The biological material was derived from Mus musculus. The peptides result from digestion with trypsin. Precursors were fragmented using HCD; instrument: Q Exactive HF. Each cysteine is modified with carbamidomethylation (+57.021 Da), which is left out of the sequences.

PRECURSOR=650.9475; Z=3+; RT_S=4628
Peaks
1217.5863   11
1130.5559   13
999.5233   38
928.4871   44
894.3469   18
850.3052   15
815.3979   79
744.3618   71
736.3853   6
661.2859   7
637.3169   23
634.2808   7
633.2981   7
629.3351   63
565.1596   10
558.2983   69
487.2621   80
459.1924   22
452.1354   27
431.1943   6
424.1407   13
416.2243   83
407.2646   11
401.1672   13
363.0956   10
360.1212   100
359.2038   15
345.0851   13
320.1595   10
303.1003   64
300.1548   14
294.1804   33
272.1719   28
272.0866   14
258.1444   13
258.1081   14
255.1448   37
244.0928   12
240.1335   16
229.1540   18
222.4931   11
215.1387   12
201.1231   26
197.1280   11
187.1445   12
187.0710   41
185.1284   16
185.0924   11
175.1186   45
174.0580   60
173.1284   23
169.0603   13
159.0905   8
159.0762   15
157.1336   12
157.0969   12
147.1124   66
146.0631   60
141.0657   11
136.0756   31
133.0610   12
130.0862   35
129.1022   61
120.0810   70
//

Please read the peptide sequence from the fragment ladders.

The precursor is at m/z 650.9475, its charge is 3+, and its neutral mass is 1949.821 Da.

y-ion series, C-terminus onward, starting at 19.018 (water plus a proton):
y1 175.1186: +156.1008 = R
y2 272.1719: +97.0533 = P
y3 359.2038: +87.0319 = S
y4 416.2243: +57.0205 = G
y5 487.2621: +71.0378 = A
y6 558.2983: +71.0362 = A
y7 629.3351: +71.0368 = A
y8 744.3618: +115.0267 = D
y9 815.3979: +71.0361 = A
y10 928.4871: +113.0892 = L/I
y11 999.5233: +71.0362 = A
y12 1130.5559: +131.0326 = M
y13 1217.5863: +87.0304 = S
Step from the final y ion to the whole peptide (MH+): 733.24 = a stretch that the mass alone does not identify

Stepping through the b ions from the N-terminus, beginning from a proton (1.007):
b1 174.0580: +173.0507 = M with the terminal +42.01
b2 303.1003: +129.0423 = E
b3 360.1212: +57.0209 = G
b4 459.1924: +99.0712 = V

Across the two ladders, b 459.1924 to the complement of y 1217.5863: 275.06 = a gap, perhaps C(+57.02) + D

From these steps alone: [Acetyl]-MEGV<gap 275.06>SMALADAAAGSPR. L is written for L/I.

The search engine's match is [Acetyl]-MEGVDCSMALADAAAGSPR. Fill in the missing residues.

- DC[Carbamidomethyl]: calculated 275.058, observed 275.06
Whole peptide: calculated 1949.828 Da, measured 1949.821.

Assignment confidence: 0.99
Ion assignments:
- int GV-CO, 129.1022
- a1, 146.0631
- int GV, 157.0969
- int AL-CO, 157.1336
- int EG-CO, 159.0762
- int EG-H2O, 169.0603
- b1, 174.0580
- y1, 175.1186
- int SP, 185.0924
- int AL, 185.1284
- int EG, 187.0710
- y2-NH3, 255.1448
- int ADA, 258.1081
- y2, 272.1719
- int LAD, 300.1548
- b2, 303.1003
- int DCS-H2O, 345.0851
- y3, 359.2038
- b3, 360.1212
- int DCS, 363.0956
- int EGVD, 401.1672
- y4, 416.2243
- a4, 431.1943
- b4, 459.1924
- y5, 487.2621
- y6, 558.2983
- y7, 629.3351
- y8, 744.3618
- y9, 815.3979
- y10, 928.4871
- y11, 999.5233
- y12, 1130.5559
- y13, 1217.5863